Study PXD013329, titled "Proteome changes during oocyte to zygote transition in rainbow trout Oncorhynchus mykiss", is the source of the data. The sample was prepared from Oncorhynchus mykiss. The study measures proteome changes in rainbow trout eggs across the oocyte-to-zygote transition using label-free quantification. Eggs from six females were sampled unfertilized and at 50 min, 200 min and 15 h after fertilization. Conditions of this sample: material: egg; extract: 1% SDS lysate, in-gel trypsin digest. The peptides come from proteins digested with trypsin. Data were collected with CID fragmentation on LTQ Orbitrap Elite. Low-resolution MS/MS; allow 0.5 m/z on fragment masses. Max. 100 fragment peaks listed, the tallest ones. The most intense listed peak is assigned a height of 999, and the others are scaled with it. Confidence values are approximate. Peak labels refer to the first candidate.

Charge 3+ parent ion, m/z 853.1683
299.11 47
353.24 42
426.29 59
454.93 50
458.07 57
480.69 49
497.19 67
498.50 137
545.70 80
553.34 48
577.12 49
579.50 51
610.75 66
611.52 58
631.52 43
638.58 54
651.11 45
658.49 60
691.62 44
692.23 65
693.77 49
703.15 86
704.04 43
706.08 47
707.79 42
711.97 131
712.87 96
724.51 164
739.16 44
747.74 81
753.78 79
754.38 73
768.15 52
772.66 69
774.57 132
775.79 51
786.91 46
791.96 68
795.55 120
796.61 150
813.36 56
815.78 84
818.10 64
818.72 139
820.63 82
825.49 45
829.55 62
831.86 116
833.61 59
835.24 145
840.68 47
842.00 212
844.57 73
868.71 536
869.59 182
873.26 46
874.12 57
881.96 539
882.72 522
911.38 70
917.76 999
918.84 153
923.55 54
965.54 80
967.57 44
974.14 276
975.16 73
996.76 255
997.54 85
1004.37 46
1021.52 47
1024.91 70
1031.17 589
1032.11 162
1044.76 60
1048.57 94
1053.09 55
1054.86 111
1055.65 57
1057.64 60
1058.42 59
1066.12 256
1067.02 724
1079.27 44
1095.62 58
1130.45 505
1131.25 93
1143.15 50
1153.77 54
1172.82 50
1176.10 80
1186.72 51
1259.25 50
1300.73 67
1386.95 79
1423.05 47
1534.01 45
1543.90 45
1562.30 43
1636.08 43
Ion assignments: y6 at 658.49, y8 +PL at 868.71, y9 +K at 996.76, y12 +QYV at 1386.95, y13 +F at 1534.01, y14²⁺ +T at 818.10, y16²⁺ +GA at 881.96, y17²⁺ +A at 917.76, y18²⁺ +L at 974.14, y20²⁺ +AL at 1066.12, y21²⁺ +K at 1130.45, b5 at 498.50, b7 +LL at 724.51, b8 +A at 795.55, b10 +GA at 923.55, b11 +T at 1024.91, y5 or y14³⁺ at 545.70, y8+i at 869.59
Suggested sequence: NALKALLAGATFQYVKPLLAAEVR
Estimated probability: 0.99
Modifications: none | Molecular formula: C119H197N31O31 | Monoisotopic mass: 2556.4792 Da | Mass error: +1.5 ppm | Bond coverage: 12 of 23 | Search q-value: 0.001 | Measured neutral mass: 2556.483 Da | Order not shown by the fragments: N1-L3, G9-A10, Q13-V15, P17-L18, L19-R24